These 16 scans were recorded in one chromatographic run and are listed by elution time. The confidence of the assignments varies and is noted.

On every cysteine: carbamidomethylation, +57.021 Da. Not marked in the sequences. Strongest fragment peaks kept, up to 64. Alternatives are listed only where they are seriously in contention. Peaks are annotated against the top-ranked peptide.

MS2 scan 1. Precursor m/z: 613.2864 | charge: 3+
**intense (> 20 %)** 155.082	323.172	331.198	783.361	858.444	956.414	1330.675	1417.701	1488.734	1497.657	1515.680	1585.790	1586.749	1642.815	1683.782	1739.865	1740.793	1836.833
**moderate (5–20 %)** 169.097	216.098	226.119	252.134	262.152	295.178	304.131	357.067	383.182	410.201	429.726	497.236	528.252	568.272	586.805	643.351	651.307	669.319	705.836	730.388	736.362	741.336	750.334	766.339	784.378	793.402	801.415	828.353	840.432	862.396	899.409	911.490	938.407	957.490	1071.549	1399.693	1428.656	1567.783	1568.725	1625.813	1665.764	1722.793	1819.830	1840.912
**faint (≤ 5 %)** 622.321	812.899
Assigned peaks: 331.198 -> y3+, 741.336 -> y6+, 828.353 -> y7+, 899.409 -> y8+, 956.414 -> y9+, 528.252 -> y10++, 1428.656 -> y14+, 1515.680 -> y15+, 1683.782 -> y17+, 1740.793 -> y18+, 155.082 -> b2+, 252.134 -> b3+, 323.172 -> b4+, 410.201 -> b5+, 497.236 -> b6+, 568.272 -> b7+, 669.319 -> b8+, 783.361 -> b9+, 643.351 -> y6-H3PO4+, 730.388 -> y7-H3PO4+, 801.415 -> y8-H3PO4+, 858.444 -> y9-H3PO4+, 938.407 -> y9-H2O+, 429.726 -> y9-H3PO4++, 1071.549 -> y11-H3PO4+, 586.805 -> y12-H3PO4++, 622.321 -> y13-H3PO4++, 1330.675 -> y14-H3PO4+, 1417.701 -> y15-H3PO4+, 1497.657 -> y15-H2O+, 1488.734 -> y16-H3PO4+, 1568.725 -> y16-H2O+, 1585.790 -> y17-H3PO4+, 1665.764 -> y17-H2O+, 793.402 -> y17-H3PO4++, 1642.815 -> y18-H3PO4+, 1722.793 -> y18-H2O+, 862.396 -> y18-NH3++, 651.307 -> b8-H2O+, 766.339 -> b9-NH3+, 295.178 -> a4+, 169.097 -> internal-PA, 216.098 -> internal-TN, 226.119 -> internal-GPA
Plausible peptides:
1. PGPASSATNVGASSRS[Phospho]PSK [highly likely]
2. PGPASSATNVGASSRSPS[Phospho]K [less likely]
3. PGPASSATNVGASS[Phospho]RSPSK [less likely]
The peaks do not settle the modification site.
Precursor mass error: +0.4 ppm; Protein: Protein transport protein Sec61 subunit beta (LOC113116634, A0A6P6R4H3); Position in protein: 2-20; Stretches of unproven order: S14-S16, P17-K19

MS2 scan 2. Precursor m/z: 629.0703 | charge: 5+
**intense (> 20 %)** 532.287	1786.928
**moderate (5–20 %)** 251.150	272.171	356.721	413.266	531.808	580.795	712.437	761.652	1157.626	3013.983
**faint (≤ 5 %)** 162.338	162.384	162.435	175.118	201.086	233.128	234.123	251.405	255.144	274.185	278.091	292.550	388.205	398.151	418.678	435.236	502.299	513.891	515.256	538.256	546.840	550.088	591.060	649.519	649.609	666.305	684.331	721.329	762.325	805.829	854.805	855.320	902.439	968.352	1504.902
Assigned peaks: 175.118 -> y1+, 272.171 -> y2+, 435.236 -> y3+, 532.287 -> y4+, 251.150 -> b2+, 388.205 -> b3+, 666.305 -> b5+, 854.805 -> b14++, 255.144 -> y2-NH3+, 515.256 -> y4-NH3+, 805.829 -> b14-H3PO4++, 201.086 -> internal-EA
Plausible peptides:
1. LHHYDERSDGESDS[Phospho]PEKEAEFAPYPR [about even]
2. LHHYDERSDGES[Phospho]DSPEKEAEFAPYPR [less likely]
3. LHHYDERS[Phospho]DGESDSPEKEAEFAPYPR [less likely]
The peaks do not settle the modification site.

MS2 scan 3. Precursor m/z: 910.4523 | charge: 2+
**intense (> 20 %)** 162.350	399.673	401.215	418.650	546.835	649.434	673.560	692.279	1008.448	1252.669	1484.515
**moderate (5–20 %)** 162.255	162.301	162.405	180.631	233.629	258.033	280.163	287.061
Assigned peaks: 401.215 -> y3+, 1008.448 -> y8+, 1252.669 -> b13+
Plausible peptides:
1. SSPLSAAVVPQKSS[Phospho]PER [about even]
2. SSPLSAAVVPQKS[Phospho]SPER [less likely]
The peaks do not settle the modification site.

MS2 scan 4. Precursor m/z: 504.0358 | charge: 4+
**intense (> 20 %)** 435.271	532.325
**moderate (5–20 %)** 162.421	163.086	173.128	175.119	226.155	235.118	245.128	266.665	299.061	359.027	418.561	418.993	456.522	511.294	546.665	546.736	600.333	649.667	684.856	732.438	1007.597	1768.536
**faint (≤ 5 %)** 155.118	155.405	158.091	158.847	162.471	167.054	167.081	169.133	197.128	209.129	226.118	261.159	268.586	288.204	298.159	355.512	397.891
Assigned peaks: 175.119 -> y1+, 288.204 -> y2+, 435.271 -> y3+, 532.325 -> y4+, 266.665 -> y4++, 732.438 -> y6+, 226.155 -> b2+, 684.856 -> b12++, 158.091 -> y1-NH3+, 209.129 -> b2-NH3+, 169.133 -> internal-PV-CO, 197.128 -> internal-PV, 235.118 -> internal-PH, 245.128 -> internal-PF, 261.159 -> internal-FL
Plausible peptides:
1. KPHCPHKPVSLSLPFLR [highly likely]
Precursor mass error: -0.1 ppm; Protein: Cold shock domain-containing protein C2-like (LOC113056048, A0A6P6L3Q1); Position in protein: 13-29; Stretches of unproven order: K1-P2, H3-L11

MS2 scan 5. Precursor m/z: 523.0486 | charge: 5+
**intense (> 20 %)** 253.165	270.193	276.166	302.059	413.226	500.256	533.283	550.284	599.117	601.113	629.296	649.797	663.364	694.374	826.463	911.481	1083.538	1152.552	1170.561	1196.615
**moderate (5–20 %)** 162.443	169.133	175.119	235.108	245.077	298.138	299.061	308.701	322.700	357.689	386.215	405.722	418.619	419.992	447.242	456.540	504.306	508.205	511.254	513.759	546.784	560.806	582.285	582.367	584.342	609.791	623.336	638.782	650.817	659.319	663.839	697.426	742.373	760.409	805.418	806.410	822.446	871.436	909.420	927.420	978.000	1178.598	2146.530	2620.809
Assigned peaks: 175.119 -> y1+, 276.166 -> y2+, 413.226 -> y3+, 550.284 -> y4+, 663.364 -> y5+, 405.722 -> y6++, 911.481 -> y7+, 513.759 -> y8++, 1083.538 -> y9+, 1170.561 -> y10+, 659.319 -> y11++, 270.193 -> b2+, 582.367 -> b5+, 447.242 -> y7-H2O++, 1152.552 -> y10-H2O+, 253.165 -> b2-NH3+, 533.283 -> b10-H3PO4++, 1196.615 -> b11-H3PO4+, 235.108 -> internal-FS, 245.077 -> internal-DE
Plausible peptides:
1. LRPSKS[Phospho]IDEGMFSGDTFIHHTR [highly likely]
2. LRPS[Phospho]KSIDEGMFSGDTFIHHTR [less likely]
The peaks do not settle the modification site.
Precursor mass error: +0.6 ppm; Stretches of unproven order: L1-R2, P3-K5, S6-M11

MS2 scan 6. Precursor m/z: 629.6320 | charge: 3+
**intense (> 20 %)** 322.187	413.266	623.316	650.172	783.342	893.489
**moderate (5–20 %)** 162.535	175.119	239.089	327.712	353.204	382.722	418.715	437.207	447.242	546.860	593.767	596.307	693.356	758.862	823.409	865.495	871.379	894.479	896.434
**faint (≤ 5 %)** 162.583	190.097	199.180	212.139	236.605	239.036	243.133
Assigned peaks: 175.119 -> y1+, 322.187 -> y2+, 437.207 -> y3+, 623.316 -> y5+, 783.342 -> y6+, 896.434 -> y7+, 382.722 -> b7-H3PO4++, 893.489 -> b8-H3PO4+, 447.242 -> b8-H3PO4++, 243.133 -> internal-EI
Plausible peptides:
1. LSRPLS[Phospho]QEICSVDFR [about even]
2. LS[Phospho]RPLSQEICSVDFR [about even]
The peaks do not settle the modification site.
Protein: PDZ and LIM domain protein 2 (LOC113070718, A0A6P6MV57); Position in protein: 172-186

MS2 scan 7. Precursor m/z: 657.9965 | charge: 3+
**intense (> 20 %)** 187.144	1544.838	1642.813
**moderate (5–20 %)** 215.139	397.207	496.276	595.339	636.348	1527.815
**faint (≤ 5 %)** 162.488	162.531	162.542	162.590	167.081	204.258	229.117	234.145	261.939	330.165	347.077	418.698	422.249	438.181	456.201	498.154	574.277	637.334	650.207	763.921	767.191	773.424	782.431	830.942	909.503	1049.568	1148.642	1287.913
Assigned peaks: 234.145 -> y2+, 397.207 -> y3+, 496.276 -> y4+, 595.339 -> y5+, 909.503 -> y8+, 1642.813 -> y14+, 215.139 -> b2+, 330.165 -> b3+, 1544.838 -> y14-H3PO4+, 187.144 -> a2+, 229.117 -> internal-LD
Plausible peptides:
1. TLDPRVS[Phospho]VDSNLVVYSK [highly likely]
Precursor mass error: -1.9 ppm; Stretches of unproven order: T1-L2, P4-D9, S10-L12, S16-K17

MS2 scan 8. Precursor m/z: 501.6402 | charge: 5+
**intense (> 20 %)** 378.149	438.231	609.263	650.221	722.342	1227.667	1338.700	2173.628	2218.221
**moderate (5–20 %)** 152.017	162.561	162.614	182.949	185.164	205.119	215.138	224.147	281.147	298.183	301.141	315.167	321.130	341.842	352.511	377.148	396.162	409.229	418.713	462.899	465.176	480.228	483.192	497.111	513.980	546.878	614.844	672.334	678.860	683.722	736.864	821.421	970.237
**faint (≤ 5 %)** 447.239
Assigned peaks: 409.229 -> y3+, 205.119 -> y3++, 396.162 -> y7++, 480.228 -> b5+, 609.263 -> b6+, 722.342 -> b7+, 821.421 -> b8+, 672.334 -> y12-H3PO4++, 736.864 -> y13-H3PO4++
Plausible peptides:
1. VDHGAEIVIETLRLS[Phospho]GGTS[Phospho]PHR [about even]
2. VDHGAEIVIET[Phospho]LRLSGGTS[Phospho]PHR [less likely]
The peaks do not settle the modification site.

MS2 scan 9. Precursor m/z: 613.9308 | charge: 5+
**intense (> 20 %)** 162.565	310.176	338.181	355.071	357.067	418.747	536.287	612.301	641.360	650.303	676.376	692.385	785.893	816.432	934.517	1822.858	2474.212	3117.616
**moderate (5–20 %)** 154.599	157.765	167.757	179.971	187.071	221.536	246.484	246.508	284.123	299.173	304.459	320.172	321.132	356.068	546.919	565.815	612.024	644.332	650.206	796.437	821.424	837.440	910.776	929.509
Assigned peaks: 310.176 -> y2+, 821.424 -> y7+, 934.517 -> y8+, 536.287 -> y9++, 641.360 -> y11++, 338.181 -> b3+, 676.376 -> b6+, 644.332 -> b12++, 785.893 -> b15++, 320.172 -> b3-H2O+, 284.123 -> internal-PAD
Plausible peptides:
1. SLHPQLPKEDAAPADLTPIHLLTAPEYK [highly likely]
Precursor mass error: -1.9 ppm; Protein: Transketolase (LOC113094719, A0A6P6P4Q0); Position in protein: 286-313; Stretches of unproven order: S1-H3, P4-L6, P7-A12, P13-D15, L16-T17, P18-I19, L22-E26, Y27-K28

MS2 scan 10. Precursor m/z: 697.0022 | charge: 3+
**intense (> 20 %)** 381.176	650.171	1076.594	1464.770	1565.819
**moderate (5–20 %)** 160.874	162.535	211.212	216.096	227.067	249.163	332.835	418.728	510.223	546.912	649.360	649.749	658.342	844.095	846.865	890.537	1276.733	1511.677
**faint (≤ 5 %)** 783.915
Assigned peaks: 649.360 -> y5+, 890.537 -> y7+, 1076.594 -> y9+, 1276.733 -> y11+, 1464.770 -> y13+, 1565.819 -> y14+, 227.067 -> b2-NH3+, 216.096 -> a2+
Plausible peptides:
1. QDS[Phospho]LTGMSLGELKPELYK [more likely than not]
2. QDSLT[Phospho]GMSLGELKPELYK [less likely]
3. QDSLTGMS[Phospho]LGELKPELYK [less likely]
The peaks do not settle the modification site.
Protein: Synaptotagmin-9-like (LOC113118546, A0A6P6RDM4); Position in protein: 223-240

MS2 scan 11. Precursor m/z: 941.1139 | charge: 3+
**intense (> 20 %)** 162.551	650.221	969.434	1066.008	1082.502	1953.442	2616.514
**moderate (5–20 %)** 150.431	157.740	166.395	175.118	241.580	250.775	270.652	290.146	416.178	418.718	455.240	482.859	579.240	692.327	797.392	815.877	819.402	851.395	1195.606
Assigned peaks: 175.118 -> y1+, 290.146 -> y2+, 797.392 -> y6+, 969.434 -> y8+, 1195.606 -> y10+, 851.395 -> y15++, 416.178 -> b4+, 579.240 -> b5+, 692.327 -> b6+, 819.402 -> y15-CH4SO++
Plausible peptides:
1. DGKDYITEVVGSSM[Oxidation]QLIGDHQLEDR [highly likely]
Precursor mass error: -1.3 ppm; Stretches of unproven order: D1-D4, T7-V10, G11-Q15, G18-D19, H20-E23

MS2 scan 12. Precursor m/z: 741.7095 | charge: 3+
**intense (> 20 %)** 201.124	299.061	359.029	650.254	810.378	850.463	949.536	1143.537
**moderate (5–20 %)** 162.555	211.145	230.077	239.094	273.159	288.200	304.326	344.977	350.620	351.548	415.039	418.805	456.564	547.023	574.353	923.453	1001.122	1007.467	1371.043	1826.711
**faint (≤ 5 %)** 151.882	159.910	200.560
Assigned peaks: 574.353 -> y5+, 850.463 -> y7+, 949.536 -> y8+, 810.378 -> b9+, 923.453 -> b10+, 1143.537 -> b12+, 201.124 -> internal-VT, 230.077 -> internal-GGD
Plausible peptides:
1. VGSHVTGGDIYGMVFENSLIK [highly likely]
Precursor mass error: +1.1 ppm; Protein: H(+)-transporting two-sector ATPase (LOC113066280, A0A6P6MD87); Position in protein: 143-163; Stretches of unproven order: V1-D9, Y11-G12, F15-E16, N17-K21

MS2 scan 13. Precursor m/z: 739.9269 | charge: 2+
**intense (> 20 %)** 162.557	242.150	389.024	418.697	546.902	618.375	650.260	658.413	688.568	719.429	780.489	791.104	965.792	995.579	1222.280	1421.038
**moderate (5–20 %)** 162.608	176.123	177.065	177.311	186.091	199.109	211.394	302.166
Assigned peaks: 618.375 -> y6+, 719.429 -> y7+, 995.579 -> y9+, 242.150 -> b2+
Plausible peptides:
1. LQLEYLTGSLTIK [highly likely]
Precursor mass error: +0.0 ppm; Stretches of unproven order: L1-Q2, L3-E4, Y5-L6, G8-K13

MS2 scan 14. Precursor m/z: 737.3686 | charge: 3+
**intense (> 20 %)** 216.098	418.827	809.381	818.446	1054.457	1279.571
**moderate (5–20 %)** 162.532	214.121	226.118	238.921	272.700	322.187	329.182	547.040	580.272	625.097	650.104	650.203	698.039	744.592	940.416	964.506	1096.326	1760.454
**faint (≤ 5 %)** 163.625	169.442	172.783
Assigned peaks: 322.187 -> y2+, 226.118 -> y3++, 580.272 -> y4+, 809.381 -> y6+, 940.416 -> y7+, 1054.457 -> y8+, 1279.571 -> y10+, 216.098 -> b2+, 329.182 -> b3+, 818.446 -> b7+, 214.121 -> internal-VN
Plausible peptides:
1. TNLIVNYLPQNMTQEEFR [almost certain]
Precursor mass error: +0.1 ppm; Stretches of unproven order: T1-N2, I4-Y7, P9-Q10, T13-Q14, F17-R18

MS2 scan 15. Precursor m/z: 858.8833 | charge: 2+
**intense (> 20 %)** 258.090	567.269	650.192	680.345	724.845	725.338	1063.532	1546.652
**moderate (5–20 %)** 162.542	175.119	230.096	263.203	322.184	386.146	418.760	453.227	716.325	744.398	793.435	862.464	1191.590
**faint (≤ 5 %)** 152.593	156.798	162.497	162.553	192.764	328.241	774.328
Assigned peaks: 175.119 -> y1+, 322.184 -> y2+, 453.227 -> y3+, 567.269 -> y4+, 680.345 -> y5+, 793.435 -> y6+, 1546.652 -> y12+, 862.464 -> y7-H3PO4+, 1063.532 -> y9-H3PO4+, 1191.590 -> y10-H3PO4+, 724.845 -> y12-H3PO4++, 230.096 -> internal-PC-CO, 258.090 -> internal-PC, 386.146 -> internal-PCQ
Plausible peptides:
1. VAPCQSNS[Phospho]ILNMFR [more likely than not]
2. VAPCQS[Phospho]NSILNMFR [less likely]
The peaks do not settle the modification site.

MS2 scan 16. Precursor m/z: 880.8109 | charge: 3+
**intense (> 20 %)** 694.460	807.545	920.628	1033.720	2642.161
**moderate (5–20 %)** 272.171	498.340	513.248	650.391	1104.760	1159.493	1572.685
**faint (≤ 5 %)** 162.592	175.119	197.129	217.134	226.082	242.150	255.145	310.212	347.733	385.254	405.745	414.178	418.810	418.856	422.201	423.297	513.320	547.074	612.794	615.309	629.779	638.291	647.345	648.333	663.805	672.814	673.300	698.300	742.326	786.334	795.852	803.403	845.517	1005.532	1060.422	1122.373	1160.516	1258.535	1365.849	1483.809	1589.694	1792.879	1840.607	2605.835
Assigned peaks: 175.119 -> y1+, 272.171 -> y2+, 385.254 -> y3+, 498.340 -> y4+, 694.460 -> y6+, 347.733 -> y6++, 807.545 -> y7+, 920.628 -> y8+, 1033.720 -> y9+, 1104.760 -> y10+, 1365.849 -> y13+, 242.150 -> b2+, 638.291 -> b11++, 255.145 -> y2-NH3+, 1060.422 -> b9-NH3+, 1159.493 -> b10-NH3+, 1258.535 -> b11-NH3+, 629.779 -> b11-NH3++, 673.300 -> b12-NH3++, 1589.694 -> b15-H2O+, 795.852 -> b15-NH3++, 197.129 -> internal-PV, 310.212 -> internal-LPV, 414.178 -> internal-PGCV, 423.297 -> internal-LLPV, 513.248 -> internal-PGCVV
Plausible peptides:
1. QLES[Phospho]PKPGCVVSSSALLLPVLLPR [highly likely]
Precursor mass error: -0.5 ppm; Stretches of unproven order: Q1-L2, E3-V11, P19-V20

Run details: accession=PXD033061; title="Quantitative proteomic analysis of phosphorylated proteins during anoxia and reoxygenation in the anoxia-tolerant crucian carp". Sampled organism(s): Carassius carassius. Brain tissue lysed, acetone-precipitated, reduced, alkylated and trypsin-digested; phosphopeptides enriched on TiO2; nano-LC C18 50 cm, 180 min gradient; Q Exactive data-dependent top-10 HCD, label-free quantitation. Digest: trypsin. Data were collected on Q Exactive.